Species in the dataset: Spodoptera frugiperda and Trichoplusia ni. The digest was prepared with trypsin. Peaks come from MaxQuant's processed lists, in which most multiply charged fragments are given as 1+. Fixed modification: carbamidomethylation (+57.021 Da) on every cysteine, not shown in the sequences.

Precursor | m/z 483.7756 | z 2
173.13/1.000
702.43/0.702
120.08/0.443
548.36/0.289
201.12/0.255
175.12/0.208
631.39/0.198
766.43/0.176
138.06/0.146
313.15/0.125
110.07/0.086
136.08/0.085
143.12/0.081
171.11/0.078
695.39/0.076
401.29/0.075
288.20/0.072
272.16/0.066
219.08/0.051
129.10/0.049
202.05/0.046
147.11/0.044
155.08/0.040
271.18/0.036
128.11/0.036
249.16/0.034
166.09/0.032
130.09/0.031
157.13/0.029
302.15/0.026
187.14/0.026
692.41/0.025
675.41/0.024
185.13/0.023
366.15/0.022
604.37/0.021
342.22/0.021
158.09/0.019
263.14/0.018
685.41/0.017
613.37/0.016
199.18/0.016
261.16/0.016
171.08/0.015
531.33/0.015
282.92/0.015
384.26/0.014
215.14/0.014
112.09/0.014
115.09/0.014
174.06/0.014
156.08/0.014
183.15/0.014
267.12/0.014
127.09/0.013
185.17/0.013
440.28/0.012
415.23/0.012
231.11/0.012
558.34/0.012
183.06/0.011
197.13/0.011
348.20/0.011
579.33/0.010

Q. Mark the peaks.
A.
y1	175.12
y2	288.20
y3	401.29
y4	548.36
y5	695.39
y5++	348.20
y6	766.43
b2	201.12
b3	272.16
y1-NH3	158.09
y2-NH3	271.18
y3-NH3	384.26
y4-NH3	531.33
y5-CH4SO	631.39
y6-CH4SO	702.43
a2	173.13
int. LA-CO	157.13
int. LA	185.13
int. AM[Oxidation]	219.08
int. FL	261.16
int. AM[Oxidation]F	366.15
imm(R-NH3)	112.09
imm(F)	120.08

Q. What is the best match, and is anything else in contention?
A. SLAM[Oxidation]FLIR
Confidence: almost certain